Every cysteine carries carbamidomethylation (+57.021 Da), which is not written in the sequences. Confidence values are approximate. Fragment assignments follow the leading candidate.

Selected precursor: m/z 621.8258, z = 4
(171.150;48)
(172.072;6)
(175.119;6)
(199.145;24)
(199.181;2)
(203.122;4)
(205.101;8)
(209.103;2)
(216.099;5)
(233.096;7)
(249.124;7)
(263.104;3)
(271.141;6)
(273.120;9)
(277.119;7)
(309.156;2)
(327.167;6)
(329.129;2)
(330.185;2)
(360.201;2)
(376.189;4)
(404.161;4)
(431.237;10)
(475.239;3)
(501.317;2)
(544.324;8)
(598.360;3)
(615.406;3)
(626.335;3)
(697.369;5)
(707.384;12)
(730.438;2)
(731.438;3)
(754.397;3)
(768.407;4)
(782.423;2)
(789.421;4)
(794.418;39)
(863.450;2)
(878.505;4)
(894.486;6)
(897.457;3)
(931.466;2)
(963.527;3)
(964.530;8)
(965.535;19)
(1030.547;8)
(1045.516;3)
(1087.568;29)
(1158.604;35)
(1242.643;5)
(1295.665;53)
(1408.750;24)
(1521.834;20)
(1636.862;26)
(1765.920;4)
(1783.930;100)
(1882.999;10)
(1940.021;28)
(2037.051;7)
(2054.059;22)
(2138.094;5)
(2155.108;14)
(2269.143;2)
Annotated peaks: 171.150 is a2 | 172.072 is int(NG) | 175.119 is y1 | 199.145 is b2 | 205.101 is int(MT-28) | 209.103 is int(HA) | 216.099 is int(TN) | 233.096 is int(MT) | 263.104 is int(FD) | 271.141 is int(NGV) | 273.120 is int(TNG) | 330.185 is b3 | 360.201 is y3 | 376.189 is int(FDI) | 404.161 is int(MTNG) | 431.237 is b4 | 544.324 is y5 | 707.384 is y6 | 794.418 is y7 | 1030.547 is y9 | 1087.568 is y10 | 1158.604 is y11 | 1242.643 is precursor^2 | 1295.665 is y12 | 1408.750 is y13 | 1521.834 is y14 | 1636.862 is y15 | 1765.920 is y16-18 | 1783.930 is y16 | 1882.999 is y17 | 1940.021 is y18 | 2037.051 is b19-17 | 2054.059 is b19 | 2138.094 is y20-17 | 2155.108 is y20 | 2269.143 is y21-17
Call: VVMTNGVFDILHAGHVSYLANAR
Reliability: very high, 99%
Competing matches: n/a
Mass error: -0.1 ppm
Bonds covered: 19 of 22
Precursor neutral mass: 2483.274 Da
Order taken from the database: H15-V16, N21-A22

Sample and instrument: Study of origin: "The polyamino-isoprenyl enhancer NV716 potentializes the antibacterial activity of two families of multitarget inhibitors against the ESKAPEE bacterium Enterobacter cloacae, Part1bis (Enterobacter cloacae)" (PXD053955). Sample origin: Enterobacter cloacae. Recorded for this sample: strain: ATCC 23355; material: cell lysate; extract: streptavidin enrichment of click-labelled proteins. Protease for the digest: trypsin. These spectra were measured on Q Exactive Plus. Fragment m/z values are singly charged equivalents where a charge could be assigned, and as recorded otherwise.